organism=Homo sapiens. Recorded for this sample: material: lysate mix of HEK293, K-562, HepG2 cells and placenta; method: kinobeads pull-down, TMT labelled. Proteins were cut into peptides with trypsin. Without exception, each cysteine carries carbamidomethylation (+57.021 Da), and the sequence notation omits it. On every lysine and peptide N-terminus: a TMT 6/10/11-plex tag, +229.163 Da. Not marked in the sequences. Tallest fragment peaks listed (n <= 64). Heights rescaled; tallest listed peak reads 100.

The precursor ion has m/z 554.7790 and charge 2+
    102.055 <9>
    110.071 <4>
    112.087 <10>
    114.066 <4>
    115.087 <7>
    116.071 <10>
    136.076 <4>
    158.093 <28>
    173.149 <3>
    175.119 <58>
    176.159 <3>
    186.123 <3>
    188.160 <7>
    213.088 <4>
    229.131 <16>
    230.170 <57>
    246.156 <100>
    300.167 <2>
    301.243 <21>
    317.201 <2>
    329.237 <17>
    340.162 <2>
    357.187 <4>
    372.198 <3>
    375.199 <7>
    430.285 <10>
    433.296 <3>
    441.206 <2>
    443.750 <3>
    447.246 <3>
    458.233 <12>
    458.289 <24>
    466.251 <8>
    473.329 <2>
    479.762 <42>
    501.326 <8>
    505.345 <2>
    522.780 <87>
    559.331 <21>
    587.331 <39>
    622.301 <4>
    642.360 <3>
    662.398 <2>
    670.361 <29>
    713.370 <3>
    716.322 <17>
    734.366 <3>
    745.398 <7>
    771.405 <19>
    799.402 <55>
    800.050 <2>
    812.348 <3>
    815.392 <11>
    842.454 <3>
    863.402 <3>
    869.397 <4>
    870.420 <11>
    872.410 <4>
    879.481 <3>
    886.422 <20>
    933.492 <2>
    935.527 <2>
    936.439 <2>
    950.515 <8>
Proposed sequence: VEEM[Oxidation]EAR (high, 98%)
Mods: oxidation on M4
Theoretical neutral mass: 1107.5433 Da
Mass error: +0.1 ppm
Explained intensity: 72%
Ion assignments: immonium E = 102.06, immonium R-NH3 = 112.09, y(1)-NH3 = 158.09, y(1) = 175.12, y(2)-NH3 = 229.13, cleaved tag = 230.17, y(2) = 246.16, a(1) = 301.24, b(1) = 329.24, y(3)-H2O = 357.19, y(3) = 375.20, a(2) = 430.29, y(4)-CH4SO = 458.23, b(2) = 458.29, precursor-CH4SO²⁺ = 522.78, a(3) = 559.33, b(3) = 587.33, b(4)-CH4SO = 670.36, y(6)-CH4SO = 716.32, b(4) = 734.37, b(5)-CH4SO = 799.40, b(5) = 863.40